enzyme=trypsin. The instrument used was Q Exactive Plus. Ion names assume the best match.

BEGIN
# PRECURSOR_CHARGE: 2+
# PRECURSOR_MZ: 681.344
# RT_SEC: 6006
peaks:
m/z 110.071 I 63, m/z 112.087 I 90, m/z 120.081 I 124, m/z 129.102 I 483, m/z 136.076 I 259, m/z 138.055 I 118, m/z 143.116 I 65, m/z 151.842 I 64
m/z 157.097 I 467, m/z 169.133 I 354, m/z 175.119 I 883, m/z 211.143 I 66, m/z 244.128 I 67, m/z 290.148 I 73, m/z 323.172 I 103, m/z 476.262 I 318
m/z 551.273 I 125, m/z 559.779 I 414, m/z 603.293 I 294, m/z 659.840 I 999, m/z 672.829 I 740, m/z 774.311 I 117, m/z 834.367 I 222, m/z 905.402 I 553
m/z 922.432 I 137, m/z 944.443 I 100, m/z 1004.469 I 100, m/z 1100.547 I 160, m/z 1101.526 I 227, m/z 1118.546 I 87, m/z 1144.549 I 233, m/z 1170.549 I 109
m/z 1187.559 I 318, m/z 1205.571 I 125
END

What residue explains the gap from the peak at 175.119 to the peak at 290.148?
Gap 115.029: aspartate (D), residue mass 115.027.

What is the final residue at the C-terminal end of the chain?
R = arginine.

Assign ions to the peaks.
mz,ion
175.119,y1
290.148,y2
922.432,y7
1118.546,y9
559.779,y9²⁺
1205.571,y10
603.293,y10²⁺
157.097,b1
244.128,b2
1187.559,b10
834.367,y6-NH3
905.402,y7-NH3
1004.469,y8-NH3
1100.547,y9-H2O
1101.526,y9-NH3
551.273,y9-NH3²⁺
323.172,b3-H2O
1170.549,b10-NH3
129.102,a1
672.829,precursor-NH3²⁺
112.087,imm. R-NH3
120.081,imm. F

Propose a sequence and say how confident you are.
[+43.0058]-LSPVAEEFRDR [good]

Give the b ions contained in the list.
b1, b2 and b10.

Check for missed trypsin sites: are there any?
The chain stayed uncut after R9, which makes 1.